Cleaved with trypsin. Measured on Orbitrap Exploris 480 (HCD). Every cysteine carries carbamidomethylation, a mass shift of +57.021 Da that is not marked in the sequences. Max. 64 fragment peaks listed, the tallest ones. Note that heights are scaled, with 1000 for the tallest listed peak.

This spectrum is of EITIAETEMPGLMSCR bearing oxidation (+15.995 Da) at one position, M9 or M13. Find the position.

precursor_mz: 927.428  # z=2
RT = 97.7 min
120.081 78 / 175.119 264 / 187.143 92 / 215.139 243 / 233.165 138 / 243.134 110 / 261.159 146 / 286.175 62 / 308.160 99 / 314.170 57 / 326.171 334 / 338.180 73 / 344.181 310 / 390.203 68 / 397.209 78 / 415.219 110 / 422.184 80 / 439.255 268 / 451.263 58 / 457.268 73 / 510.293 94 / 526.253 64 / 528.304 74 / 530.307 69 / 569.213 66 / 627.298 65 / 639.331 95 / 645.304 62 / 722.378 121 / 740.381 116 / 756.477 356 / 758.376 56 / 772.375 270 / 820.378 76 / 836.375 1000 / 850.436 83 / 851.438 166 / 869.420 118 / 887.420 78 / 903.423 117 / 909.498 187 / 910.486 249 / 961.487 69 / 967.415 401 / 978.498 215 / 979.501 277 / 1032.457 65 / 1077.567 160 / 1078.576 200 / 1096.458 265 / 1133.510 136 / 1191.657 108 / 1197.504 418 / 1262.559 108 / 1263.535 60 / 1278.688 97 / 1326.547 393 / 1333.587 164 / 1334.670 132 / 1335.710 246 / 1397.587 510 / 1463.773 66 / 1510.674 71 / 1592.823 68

y4 at 569.213 and y7 at 836.375 can be explained by M13 but not by M9. Result: site M13, EITIAETEMPGLM[Oxidation]SCR.

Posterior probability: 99%
Fragment assignments: 175.12: y1; 215.14: a2; 243.13: b2; 286.18: int. TIA; 314.17: int. IAE; 326.17: b3-H2O; 344.18: b3; 415.22: int. TIAE; 422.18: y3; 439.26: b4-H2O; 457.27: b4; 510.29: b5-H2O; 528.30: b5; 569.21: y4; 639.33: b6-H2O; 740.38: b7-H2O; 772.38: y7-CH4SO; 836.38: y7; 869.42: b8-H2O; 903.42: y8-CH4SO; 967.42: y8; 1032.46: y9-CH4SO; 1096.46: y9; 1133.51: y10-CH4SO; 1197.50: y10; 1326.55: y11; 1333.59: y12-CH4SO; 1397.59: y12; 1510.67: y13